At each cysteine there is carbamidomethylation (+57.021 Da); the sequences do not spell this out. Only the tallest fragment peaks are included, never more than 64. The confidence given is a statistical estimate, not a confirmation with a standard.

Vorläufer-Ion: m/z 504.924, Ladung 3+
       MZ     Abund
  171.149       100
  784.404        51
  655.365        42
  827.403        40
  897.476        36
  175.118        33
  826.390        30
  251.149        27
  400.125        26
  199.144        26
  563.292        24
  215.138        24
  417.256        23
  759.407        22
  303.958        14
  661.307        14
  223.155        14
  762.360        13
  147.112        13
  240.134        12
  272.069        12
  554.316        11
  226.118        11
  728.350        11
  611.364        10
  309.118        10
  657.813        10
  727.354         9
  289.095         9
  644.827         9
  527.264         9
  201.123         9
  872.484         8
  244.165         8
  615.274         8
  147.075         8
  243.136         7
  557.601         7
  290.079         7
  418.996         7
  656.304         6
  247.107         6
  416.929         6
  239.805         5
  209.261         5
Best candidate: VVECQLETHNRK
Chance of being right: 99%
Theoretical neutral mass: 1511.7515 Da
Share of listed intensity explained: 35%
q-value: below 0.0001
Protein: Serine/threonine-protein kinase WNK1 (WNK1, Q9H4A3)
Position in protein: 1132-1143
Residues the ladder does not order: E3-L6, N10-R11
Fragment matches: 147.112 is y1 | 417.256 is y3 | 554.316 is y4 | 655.365 is y5 | 784.404 is y6 | 657.813 is y10(2+) | 199.144 is b2 | 171.149 is a2

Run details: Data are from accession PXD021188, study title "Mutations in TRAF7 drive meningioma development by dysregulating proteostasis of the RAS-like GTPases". Source organism: Homo sapiens. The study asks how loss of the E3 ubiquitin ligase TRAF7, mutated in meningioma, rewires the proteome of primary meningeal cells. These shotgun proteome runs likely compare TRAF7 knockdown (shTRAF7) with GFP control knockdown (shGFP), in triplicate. Tryptic digests of meningeal cells; about 3 µg peptides on an Ultimate 3000 RSLCnano with in-house C18 column and 140 min gradient, coupled to a Q Exactive HF; data-dependent top-16 acquisition, positive mode, HCD. The sample: material: primary meningeal cells; extract: tryptic digest, total proteome. The digestion used trypsin. The peptides were measured on Q Exactive HF.